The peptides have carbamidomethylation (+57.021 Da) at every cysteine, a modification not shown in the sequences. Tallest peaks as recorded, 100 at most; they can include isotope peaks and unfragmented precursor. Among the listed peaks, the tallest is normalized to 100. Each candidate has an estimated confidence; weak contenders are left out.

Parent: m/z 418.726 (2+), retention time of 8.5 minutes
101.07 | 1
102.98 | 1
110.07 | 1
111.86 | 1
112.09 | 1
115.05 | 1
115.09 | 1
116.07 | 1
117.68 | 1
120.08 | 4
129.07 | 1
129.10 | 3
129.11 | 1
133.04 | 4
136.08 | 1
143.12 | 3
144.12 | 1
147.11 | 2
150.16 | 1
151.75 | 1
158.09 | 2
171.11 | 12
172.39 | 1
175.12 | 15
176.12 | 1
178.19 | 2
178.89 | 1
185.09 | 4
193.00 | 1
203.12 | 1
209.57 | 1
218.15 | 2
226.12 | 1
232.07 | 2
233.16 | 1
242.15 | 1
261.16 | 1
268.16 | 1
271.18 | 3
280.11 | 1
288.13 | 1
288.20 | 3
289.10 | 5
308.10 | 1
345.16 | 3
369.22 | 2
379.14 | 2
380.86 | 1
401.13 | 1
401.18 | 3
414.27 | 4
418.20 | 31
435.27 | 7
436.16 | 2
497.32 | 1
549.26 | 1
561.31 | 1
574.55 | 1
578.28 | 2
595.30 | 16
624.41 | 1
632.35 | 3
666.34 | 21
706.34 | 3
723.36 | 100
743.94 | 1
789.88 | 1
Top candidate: IGACFLR
Estimated confidence: 99%
Molecular formula: C37H61N11O9S; Explained intensity: 71%; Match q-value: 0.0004
Identified fragments: 101.07: int GA-CO, 112.09: immonium R-NH3, 120.08: immonium F, 129.07: int GA, 133.04: immonium C(cam), 143.12: a2, 144.12: a2 isotope, 158.09: y1-NH3, 171.11: b2, 175.12: y1, 176.12: y1 isotope, 232.07: int AC, 233.16: int FL-CO, 242.15: b3, 261.16: int FL, 271.18: y2-NH3, 288.20: y2, 289.10: int GAC, 379.14: int ACF, 435.27: y3, 436.16: int GACF, 578.28: y4-NH3, 595.30: y4, 666.34: y5, 706.34: y6-NH3, 723.36: y6

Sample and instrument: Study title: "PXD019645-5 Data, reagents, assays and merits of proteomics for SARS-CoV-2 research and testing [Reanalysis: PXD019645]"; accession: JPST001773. Enzyme used for proteolysis: trypsin. Which instrument? Orbitrap Fusion Lumos.